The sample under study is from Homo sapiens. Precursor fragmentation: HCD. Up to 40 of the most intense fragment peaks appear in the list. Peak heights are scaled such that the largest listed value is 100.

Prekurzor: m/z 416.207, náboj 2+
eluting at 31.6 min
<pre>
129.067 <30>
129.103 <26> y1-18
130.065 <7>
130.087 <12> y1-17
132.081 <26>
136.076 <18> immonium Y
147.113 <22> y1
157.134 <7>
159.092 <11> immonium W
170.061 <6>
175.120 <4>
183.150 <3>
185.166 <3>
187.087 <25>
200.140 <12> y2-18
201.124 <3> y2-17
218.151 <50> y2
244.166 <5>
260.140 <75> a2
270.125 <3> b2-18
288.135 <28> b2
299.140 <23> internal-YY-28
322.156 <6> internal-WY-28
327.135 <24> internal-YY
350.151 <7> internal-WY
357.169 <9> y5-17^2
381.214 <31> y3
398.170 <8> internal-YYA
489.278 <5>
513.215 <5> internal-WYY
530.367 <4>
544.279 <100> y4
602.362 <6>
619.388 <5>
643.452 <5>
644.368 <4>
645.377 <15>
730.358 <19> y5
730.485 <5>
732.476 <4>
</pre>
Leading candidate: TWYYAK
Match confidence: secure
Elemental formula: C42H54N8O10
Theoretical neutral mass: 830.3963 Da
Matched intensity: 74%
Bonds covered: 5 of 5
Observed mass: 830.399 Da